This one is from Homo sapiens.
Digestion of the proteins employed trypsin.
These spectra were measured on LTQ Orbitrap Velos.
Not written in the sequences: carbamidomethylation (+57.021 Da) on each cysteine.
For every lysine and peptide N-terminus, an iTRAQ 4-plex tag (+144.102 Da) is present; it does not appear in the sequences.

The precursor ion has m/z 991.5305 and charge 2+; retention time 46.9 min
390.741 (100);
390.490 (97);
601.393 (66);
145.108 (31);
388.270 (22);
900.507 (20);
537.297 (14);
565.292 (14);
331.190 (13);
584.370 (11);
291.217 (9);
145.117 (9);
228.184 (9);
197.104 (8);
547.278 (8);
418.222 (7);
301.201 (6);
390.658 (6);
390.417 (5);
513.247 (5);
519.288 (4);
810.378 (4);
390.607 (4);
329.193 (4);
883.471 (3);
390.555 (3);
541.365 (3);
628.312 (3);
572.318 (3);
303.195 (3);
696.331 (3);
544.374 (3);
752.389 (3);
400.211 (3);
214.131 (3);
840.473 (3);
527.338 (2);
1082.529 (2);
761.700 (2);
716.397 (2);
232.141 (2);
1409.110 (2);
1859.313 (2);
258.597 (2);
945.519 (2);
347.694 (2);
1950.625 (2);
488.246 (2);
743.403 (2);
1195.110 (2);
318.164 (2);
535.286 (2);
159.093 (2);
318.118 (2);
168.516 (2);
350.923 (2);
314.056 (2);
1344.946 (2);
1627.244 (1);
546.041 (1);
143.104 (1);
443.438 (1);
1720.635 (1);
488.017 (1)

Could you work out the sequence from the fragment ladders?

The precursor at m/z 991.5305 with charge 2+ has a neutral mass of 1981.046 Da.

y series (read from the C-terminus; start 19.018, water plus a proton):
y1 291.217: +272.199 = K(+144.10)
y2 388.270: +97.053 = P
y3 544.374: +156.104 = R
y4 601.393: +57.019 = G
y? 900.507: +299.114 = a gap of unknown composition
From the end of the y ladder to the whole peptide (MH+): 1081.55 = a gap of unknown composition

b series read N-terminus first; origin at a proton (1.007):
b1 331.190: +330.183 = W with the terminal +144.10
b2 418.222: +87.032 = S
b3 565.292: +147.070 = F
b4 696.331: +131.039 = M
b5 810.378: +114.047 = N

From b 810.378, y 900.507 and the neutral mass: 272.18 = K(+144.10)

From these steps alone: WSFMNK{299.114}GRPK.

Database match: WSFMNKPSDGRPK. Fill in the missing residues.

PSD accounts for the 299.114 gap (calc. 299.112).
Calculated mass 1981.057 Da; observed 1981.046 Da.

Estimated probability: 99%
Matched peaks: y4 601.393, whole tag 145.108, y2 388.270, y7 900.507, a3 537.297, b3 565.292, b1 331.190, y4-NH3 584.370, y1 291.217, b3-H2O 547.278, b2 418.222, internal PSDGR 513.247, b5 810.378, y7-NH3 883.471, internal KPSD 572.318, a1 303.195, b4 696.331, y3 544.374, b2-H2O 400.211, y3-NH3 527.338, W immonium 159.093